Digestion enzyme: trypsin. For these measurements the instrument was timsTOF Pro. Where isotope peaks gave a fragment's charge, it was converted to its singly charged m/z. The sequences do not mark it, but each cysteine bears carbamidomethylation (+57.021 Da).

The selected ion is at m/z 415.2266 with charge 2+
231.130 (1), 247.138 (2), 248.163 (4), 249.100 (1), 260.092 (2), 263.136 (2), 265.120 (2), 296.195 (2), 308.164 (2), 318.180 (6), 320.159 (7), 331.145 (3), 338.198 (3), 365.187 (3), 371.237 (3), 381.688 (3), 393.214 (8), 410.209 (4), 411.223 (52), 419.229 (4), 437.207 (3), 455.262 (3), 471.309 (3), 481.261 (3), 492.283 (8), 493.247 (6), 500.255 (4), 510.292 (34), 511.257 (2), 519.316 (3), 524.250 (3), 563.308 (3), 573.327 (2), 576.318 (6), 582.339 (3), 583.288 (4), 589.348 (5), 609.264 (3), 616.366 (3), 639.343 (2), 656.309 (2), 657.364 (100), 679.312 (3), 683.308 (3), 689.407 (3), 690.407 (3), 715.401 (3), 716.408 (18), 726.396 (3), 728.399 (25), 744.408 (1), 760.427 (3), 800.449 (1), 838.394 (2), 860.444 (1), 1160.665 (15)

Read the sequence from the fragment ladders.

Precursor m/z 415.2266, charge 2+, neutral mass 828.439 Da.

y series, read from the C-terminus, beginning at water plus a proton (19.018):
y2 248.163: +229.145 = a gap that fits K + T (order open)
y3 411.223: +163.060 = Y
y4 510.292: +99.069 = V
y5 657.364: +147.072 = F
y6 728.399: +71.035 = A
MH+ minus the last y ion: 101.05 = T

b ions in order from the N-terminus, measured from a proton (1.007):
b(n) 320.159: +319.152 = a gap that fits R + Y (order open)
b(n) 419.229: +99.070 = V
Delta (MH+ - H2O - last b): 392.21 = residues not identified by this step

What the steps support is TAFVY(229.145 Da); they leave the rest open.

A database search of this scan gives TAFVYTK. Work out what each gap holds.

- TK: calculated 229.143, observed 229.145
Whole peptide: calculated 828.438 Da, measured 828.439.

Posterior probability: 99%
Labelled peaks:
y2-NH3: 231.130
y4-NH3 2+: 247.138
y2: 248.163
YT internal: 265.120
AFV internal: 318.180
b3: 320.159
y3-H2O: 393.214
FVY internal: 410.209
y3: 411.223
b4: 419.229
y4-H2O: 492.283
y4: 510.292
FVYT internal: 511.257
y5-H2O: 639.343
y5: 657.364
y6: 728.399